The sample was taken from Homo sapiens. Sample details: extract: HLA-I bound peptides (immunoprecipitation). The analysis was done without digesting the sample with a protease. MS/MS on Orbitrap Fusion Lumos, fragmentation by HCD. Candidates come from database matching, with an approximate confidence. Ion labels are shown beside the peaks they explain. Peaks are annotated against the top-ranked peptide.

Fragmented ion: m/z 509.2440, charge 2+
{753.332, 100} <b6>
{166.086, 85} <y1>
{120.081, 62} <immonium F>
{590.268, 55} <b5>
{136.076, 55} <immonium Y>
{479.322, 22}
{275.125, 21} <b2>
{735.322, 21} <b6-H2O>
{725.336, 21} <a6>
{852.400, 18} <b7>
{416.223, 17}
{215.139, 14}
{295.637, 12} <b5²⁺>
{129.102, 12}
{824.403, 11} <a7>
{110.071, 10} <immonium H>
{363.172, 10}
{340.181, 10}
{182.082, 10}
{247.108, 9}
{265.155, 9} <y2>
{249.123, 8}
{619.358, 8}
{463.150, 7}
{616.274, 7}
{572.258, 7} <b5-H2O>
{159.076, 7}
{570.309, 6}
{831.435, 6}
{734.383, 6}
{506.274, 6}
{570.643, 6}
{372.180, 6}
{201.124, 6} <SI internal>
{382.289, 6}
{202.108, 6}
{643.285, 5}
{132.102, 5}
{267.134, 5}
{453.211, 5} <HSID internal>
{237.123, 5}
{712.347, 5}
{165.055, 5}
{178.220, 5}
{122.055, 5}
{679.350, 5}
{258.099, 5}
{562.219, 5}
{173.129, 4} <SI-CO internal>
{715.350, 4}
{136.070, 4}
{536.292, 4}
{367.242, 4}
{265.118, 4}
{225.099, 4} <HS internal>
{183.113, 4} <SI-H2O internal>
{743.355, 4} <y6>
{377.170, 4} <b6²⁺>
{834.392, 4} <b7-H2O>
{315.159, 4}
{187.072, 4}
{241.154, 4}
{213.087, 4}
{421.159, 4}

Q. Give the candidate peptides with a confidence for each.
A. HHSIDYVF
Posterior probability: 0.98

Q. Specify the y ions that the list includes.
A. y1, y2 and y6.

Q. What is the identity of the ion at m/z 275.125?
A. mz=275.125; ion=b2; description=the first 2 residues (HH), charge 1+

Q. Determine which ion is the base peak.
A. m/z 753.332 = b6; the first 6 residues (HHSIDY), charge 1+.